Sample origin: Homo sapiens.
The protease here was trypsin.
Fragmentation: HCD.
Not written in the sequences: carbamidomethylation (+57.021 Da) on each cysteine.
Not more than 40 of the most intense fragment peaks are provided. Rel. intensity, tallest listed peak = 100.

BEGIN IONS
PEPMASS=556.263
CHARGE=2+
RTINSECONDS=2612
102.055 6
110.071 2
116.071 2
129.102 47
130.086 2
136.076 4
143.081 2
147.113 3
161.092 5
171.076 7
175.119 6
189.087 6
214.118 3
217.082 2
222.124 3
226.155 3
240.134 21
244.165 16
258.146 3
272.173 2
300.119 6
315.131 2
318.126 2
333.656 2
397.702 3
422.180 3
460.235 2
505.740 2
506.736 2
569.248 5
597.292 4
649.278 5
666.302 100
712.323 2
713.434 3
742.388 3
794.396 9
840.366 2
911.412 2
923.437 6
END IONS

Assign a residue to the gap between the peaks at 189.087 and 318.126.
Delta = 129.039; match: glutamate (E) (residue mass 129.043).

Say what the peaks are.
175.119 → y1+ +R
422.180 → y3+ +SC
569.248 → y4+ +F
666.302 → y5+ +P
333.656 → y5++
794.396 → y6+ +K
397.702 → y6++
923.437 → y7+ +E
505.740 → y8++ +S
189.087 → b2+ +TS
318.126 → b3+ +E
649.278 → y5-NH3+
171.076 → b2-H2O+
300.119 → b3-H2O+
161.092 → a2+
217.082 → int. SE
226.155 → int. KP
240.134 → int. EK-H2O
258.146 → int. EK
102.055 → imm E

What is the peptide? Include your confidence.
{"TSEKPFSCR": 0.99}

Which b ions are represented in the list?
b2 and b3.

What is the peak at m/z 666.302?
The ion y5+ accounts for m/z 666.302: the last 5 residues (PFSCR), charge 1+.

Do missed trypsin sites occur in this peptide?
No missed sites.